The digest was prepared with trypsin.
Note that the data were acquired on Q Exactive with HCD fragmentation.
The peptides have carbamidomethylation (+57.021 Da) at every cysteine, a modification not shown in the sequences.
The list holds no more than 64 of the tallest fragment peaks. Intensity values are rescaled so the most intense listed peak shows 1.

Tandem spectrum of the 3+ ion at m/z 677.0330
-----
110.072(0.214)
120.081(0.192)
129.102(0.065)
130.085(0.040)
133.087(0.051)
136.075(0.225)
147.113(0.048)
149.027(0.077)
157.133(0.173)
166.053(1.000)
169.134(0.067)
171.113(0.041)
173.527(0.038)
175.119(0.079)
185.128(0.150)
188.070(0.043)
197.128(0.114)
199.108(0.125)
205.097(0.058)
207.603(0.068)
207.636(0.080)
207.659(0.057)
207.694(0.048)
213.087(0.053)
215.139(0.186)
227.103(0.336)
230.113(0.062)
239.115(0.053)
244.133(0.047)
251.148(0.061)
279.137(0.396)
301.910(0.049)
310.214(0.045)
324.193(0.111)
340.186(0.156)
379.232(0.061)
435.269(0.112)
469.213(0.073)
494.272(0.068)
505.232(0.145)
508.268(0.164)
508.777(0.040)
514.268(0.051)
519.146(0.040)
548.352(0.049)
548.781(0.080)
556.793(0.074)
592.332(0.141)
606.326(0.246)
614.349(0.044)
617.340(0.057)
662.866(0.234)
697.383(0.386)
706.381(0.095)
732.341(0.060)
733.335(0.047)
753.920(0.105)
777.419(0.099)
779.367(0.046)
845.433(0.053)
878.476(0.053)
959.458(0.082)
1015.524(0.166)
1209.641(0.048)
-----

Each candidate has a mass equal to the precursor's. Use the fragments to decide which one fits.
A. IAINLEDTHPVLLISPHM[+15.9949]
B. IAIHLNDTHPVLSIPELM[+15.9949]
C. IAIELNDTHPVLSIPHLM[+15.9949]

Candidate B, IAIHLNDTHPVLSIPELM[+15.9949]. Match counts for b and y ions: 2 for A, 14 for B and 3 for C.

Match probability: 0.99
Explained peaks: [(110.07, "imm H"), (157.13, "a2"), (166.05, "y1"), (169.13, "internal-PV-CO"), (185.13, "b2"), (197.13, "internal-PV"), (199.11, "internal-PE-CO"), (215.14, "y2-CH4SO"), (227.10, "internal-PE"), (239.12, "internal-TH"), (251.15, "internal-IH"), (279.14, "y2"), (340.19, "internal-IPE"), (435.27, "b4"), (505.23, "y4"), (508.27, "b9++"), (548.35, "b5"), (556.79, "b10++"), (606.33, "b11++"), (662.87, "b12++"), (697.38, "b13-H2O++"), (706.38, "b13++"), (753.92, "b14-H2O++"), (777.42, "b7"), (878.48, "b8"), (1015.52, "b9")]